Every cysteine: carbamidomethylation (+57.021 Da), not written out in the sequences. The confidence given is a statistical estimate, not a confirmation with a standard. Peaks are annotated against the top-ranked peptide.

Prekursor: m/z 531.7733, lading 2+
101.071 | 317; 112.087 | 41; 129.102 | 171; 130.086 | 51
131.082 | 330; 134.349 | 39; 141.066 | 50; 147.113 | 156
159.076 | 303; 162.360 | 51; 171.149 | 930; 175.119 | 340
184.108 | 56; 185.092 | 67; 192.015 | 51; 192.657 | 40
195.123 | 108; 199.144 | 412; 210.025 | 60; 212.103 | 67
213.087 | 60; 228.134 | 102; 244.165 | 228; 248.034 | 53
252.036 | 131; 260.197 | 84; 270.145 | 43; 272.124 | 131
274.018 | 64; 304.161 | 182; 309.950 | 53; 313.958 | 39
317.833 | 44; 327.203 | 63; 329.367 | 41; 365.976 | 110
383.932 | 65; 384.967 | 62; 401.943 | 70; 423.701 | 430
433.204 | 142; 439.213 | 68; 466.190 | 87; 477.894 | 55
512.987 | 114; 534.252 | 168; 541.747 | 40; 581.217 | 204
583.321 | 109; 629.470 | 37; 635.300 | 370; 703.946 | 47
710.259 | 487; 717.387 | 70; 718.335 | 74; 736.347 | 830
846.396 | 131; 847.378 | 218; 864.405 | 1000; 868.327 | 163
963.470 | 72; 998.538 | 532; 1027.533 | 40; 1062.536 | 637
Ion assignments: 175.119 = y1; 304.161 = y2; 433.204 = y3; 534.252 = y4; 635.300 = y5; 736.347 = y6; 864.405 = y7; 963.470 = y8; 199.144 = b2; 327.203 = b3; 718.335 = y6-H2O; 846.396 = y7-H2O; 847.378 = y7-NH3; 423.701 = y7-H2O^2; 171.149 = a2; 1062.536 = prec; 228.134 = VQ internal; 101.071 = imm Q; 112.087 = imm R-NH3
First choice: VVQTTTEER (confidence 0.99)
Calculated mass: 1061.5353 Da | Share of listed intensity explained: 57% | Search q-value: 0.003 | Cleavage: one end was not made by the enzyme | Stretches of unproven order: none

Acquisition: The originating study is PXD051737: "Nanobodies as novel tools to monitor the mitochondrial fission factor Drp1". This sample is of Homo sapiens origin. Experimental condition: strain: U2OS; material: cell lysate pull-down (bound fraction); extract: nanotrap immunoprecipitation. Digested with trypsin. Measurements were performed with Q Exactive HF as the instrument. Fragments with a clear isotope pattern were recalculated as singly charged ions.